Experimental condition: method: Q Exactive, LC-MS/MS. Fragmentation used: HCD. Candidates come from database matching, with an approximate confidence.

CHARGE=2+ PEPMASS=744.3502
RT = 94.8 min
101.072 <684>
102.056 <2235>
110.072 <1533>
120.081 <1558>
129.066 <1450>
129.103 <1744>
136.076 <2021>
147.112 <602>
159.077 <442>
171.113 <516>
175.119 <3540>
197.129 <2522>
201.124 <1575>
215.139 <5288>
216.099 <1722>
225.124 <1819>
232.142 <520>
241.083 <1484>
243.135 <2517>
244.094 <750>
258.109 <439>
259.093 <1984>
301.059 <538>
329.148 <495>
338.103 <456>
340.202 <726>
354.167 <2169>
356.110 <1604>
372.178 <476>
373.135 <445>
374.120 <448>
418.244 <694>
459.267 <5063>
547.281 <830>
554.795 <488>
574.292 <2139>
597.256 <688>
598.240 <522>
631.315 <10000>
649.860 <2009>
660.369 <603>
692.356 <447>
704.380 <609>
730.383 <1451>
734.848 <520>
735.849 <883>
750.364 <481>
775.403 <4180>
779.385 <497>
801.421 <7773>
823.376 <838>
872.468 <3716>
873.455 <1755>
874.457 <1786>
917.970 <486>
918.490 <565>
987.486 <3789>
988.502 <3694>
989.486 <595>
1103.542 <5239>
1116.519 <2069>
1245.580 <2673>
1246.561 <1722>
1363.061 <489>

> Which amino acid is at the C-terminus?
The residue is arginine (R).

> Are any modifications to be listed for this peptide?
Yes: deamidation on N10.

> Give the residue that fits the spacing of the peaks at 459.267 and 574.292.
Observed 115.025, residue mass 115.027, matched to asparagine (N) with deamidation.

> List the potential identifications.
EIEEDAGLGN(+0.98)GGLGR
Reliability: 99%

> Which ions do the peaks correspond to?
y(1) at 175.119, y(2) at 232.142, y(5) at 459.267, y(6) at 574.292, y(7) at 631.315, y(9) at 801.421, y(10) at 872.468, y(11) at 987.486, y(12) at 1116.519, y(13) at 1245.580, b(2) at 243.135, b(3) at 372.178, b(2)-H2O at 225.124, b(3)-H2O at 354.167, b(5)-H2O at 598.240, a(1) at 102.056, a(2) at 215.139, p-NH3++ at 735.849, int(AG-CO) at 101.072, int(AG) at 129.066, int(GL) at 171.113, int(EE-H2O) at 241.083, int(DAG) at 244.094, int(EE) at 259.093, int(EED-H2O) at 356.110, int(EDAG) at 373.135, int(EED) at 374.120

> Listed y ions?
y1, y2, y5, y6, y7, y9, y10, y11, y12 and y13.

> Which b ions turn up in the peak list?
b2 and b3.

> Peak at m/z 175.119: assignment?
m/z 175.119 is y(1): the last residue (R), charge 1+.